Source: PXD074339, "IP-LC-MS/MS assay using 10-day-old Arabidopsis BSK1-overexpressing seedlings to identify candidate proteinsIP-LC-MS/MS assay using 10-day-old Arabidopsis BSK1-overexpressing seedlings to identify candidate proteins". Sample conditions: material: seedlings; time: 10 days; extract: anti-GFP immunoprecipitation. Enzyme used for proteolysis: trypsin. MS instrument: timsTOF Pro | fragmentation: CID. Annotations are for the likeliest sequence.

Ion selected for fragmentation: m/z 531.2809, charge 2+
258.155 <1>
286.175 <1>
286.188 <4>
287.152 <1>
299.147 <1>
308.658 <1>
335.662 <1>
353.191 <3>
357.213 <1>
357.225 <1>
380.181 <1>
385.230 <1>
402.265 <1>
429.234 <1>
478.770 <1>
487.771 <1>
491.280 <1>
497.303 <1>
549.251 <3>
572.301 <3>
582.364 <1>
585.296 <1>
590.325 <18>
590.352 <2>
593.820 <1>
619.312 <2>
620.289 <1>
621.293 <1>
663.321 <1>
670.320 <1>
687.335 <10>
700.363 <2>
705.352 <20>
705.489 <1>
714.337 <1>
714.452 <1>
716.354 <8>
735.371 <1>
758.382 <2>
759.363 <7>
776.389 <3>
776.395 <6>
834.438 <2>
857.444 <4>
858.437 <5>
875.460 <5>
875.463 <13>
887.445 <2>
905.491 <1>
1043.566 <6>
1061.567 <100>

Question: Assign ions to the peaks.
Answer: b3 (286.175), y5-NH3^2 (287.152), b4 (357.213), y7-NH3^2 (380.181), y3-NH3 (385.230), y3 (402.265), y9^2 (487.771), y5 (590.325), y6 (705.352), y7-NH3 (759.363), y7 (776.389), y8-NH3 (858.437), y8 (875.460), b9 (887.445), parent (1061.567)

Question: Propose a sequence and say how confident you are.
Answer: {"SVVAN[Deamidated]GMARR": 0.98}

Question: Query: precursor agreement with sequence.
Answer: By calculation the m/z is 531.2797, which means an error of +2.3 ppm.

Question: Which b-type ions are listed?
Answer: b3, b4 and b9.

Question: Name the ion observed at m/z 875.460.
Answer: The m/z 875.460 peak is y8, meaning the last 8 residues (VANGMARR), charge 1+.

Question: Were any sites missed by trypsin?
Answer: The count is 1, after R9.